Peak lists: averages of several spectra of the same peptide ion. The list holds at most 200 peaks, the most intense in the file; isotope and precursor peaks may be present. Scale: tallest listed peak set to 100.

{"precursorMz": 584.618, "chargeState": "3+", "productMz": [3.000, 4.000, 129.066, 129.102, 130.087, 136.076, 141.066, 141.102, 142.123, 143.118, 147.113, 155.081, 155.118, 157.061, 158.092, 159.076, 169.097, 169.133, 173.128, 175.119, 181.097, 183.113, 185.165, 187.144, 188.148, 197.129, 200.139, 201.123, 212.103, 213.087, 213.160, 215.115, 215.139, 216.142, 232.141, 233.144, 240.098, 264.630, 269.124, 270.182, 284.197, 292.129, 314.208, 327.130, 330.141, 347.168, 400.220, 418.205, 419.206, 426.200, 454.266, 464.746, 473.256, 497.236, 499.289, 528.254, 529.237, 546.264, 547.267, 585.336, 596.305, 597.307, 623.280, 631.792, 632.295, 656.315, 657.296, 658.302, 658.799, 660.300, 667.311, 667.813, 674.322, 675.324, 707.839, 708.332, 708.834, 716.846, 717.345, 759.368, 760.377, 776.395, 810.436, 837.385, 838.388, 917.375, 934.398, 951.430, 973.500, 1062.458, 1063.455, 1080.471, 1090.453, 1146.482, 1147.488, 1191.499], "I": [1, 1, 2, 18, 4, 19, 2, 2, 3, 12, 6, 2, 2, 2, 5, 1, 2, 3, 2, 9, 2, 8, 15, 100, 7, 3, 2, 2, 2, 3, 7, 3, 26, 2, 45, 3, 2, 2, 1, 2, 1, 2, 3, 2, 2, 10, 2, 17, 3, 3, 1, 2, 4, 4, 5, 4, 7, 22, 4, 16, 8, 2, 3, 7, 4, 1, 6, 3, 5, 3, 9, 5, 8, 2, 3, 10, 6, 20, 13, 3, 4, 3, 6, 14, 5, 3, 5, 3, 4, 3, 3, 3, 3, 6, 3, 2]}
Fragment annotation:
175.12 → y_1 +R
232.14 → y_2 +G
347.17 → y_3 +D
418.21 → y_4 +A
546.26 → y_5 +Q
674.32 → y_6 +Q
837.39 → y_7 +Y
951.43 → y_8 +N
1080.47 → y_9 +E
215.14 → b_2 +TL
314.21 → b_3 +V
158.09 → y_1-NH3
215.12 → y_2-NH3
330.14 → y_3-NH3
528.25 → y_5-H2O
529.24 → y_5-NH3
264.63 → y_5-H2O²⁺
656.32 → y_6-H2O
657.30 → y_6-NH3
934.40 → y_8-NH3
1062.46 → y_9-H2O
197.13 → b_2-H2O
187.14 → a_2
185.17 → internal-LV-CO
213.16 → internal-LV
270.18 → internal-VAV
284.20 → internal-LVA
292.13 → internal-YQ
136.08 → Y immonium
188.15 → a_2 iso1
216.14 → b_2 iso1
233.14 → y_2 iso1
419.21 → y_4 iso1
547.27 → y_5 iso1
658.30 → y_6-NH3 iso1
675.32 → y_6 iso1
838.39 → y_7 iso1
1063.46 → y_9-H2O iso1
Suggested sequence: TLVAVM(+57.02)ENYQQADGR (very likely)
Chemical formula: C73H118N22O26S
Intensity explained: 59%
Protein: Serine--tRNA ligase (serS, P0A8L1)
Protein's organism: Escherichia coli
Residues whose order the peaks leave open: T1-L2, A4-M6

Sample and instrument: organism=Escherichia coli. MS2 fragmentation method: HCD.